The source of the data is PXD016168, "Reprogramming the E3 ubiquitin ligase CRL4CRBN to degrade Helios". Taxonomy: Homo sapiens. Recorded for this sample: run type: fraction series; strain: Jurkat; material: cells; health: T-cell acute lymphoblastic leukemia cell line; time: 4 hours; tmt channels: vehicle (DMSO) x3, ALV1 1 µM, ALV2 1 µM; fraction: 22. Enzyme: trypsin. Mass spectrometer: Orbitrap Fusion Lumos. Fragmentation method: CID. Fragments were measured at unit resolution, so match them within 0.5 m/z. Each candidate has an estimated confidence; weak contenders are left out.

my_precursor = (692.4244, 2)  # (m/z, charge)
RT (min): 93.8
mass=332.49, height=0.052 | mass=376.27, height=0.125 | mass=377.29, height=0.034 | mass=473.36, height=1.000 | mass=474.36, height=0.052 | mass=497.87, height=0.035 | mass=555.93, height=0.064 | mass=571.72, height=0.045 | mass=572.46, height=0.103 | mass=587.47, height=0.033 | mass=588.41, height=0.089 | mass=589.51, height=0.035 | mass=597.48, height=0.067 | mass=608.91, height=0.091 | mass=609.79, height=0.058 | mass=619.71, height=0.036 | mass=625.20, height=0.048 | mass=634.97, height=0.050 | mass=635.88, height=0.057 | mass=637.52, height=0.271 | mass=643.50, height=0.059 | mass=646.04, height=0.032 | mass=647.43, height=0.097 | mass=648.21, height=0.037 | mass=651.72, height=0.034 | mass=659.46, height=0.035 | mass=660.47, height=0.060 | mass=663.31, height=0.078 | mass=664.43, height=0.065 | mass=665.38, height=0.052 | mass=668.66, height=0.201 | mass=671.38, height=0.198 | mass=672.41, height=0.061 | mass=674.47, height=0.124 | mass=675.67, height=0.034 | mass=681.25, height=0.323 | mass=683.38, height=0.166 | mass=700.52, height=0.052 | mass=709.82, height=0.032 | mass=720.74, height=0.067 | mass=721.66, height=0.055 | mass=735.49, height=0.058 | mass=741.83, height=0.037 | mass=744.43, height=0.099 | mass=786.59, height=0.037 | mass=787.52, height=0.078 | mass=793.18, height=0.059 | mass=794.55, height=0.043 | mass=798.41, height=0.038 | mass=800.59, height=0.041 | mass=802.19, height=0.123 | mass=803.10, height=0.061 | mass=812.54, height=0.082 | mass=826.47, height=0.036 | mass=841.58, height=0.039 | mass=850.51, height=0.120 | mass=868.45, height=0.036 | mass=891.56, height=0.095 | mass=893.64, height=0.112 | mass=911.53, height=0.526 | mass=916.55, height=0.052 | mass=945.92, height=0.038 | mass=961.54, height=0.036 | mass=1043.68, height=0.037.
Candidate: LQLLESGAVPK[TMT6plex]
Certainty: 0.99
Chemical formula: C60[13C]4H111N14[15N]O18 | Intensity explained: 39% | Bond coverage: 7 of 10 | Organism: Homo sapiens
Peak identities: y2 at 473.36, b9 at 911.53, y1 at 376.27, b9-H2O at 893.64, y3 at 572.46, b8 at 812.54, y6 at 787.52, b5 at 597.48, y4 at 643.50, y7 at 916.55, y5 at 700.52, y2 iso1 at 474.36, b8-H2O at 794.55, y1 iso1 at 377.29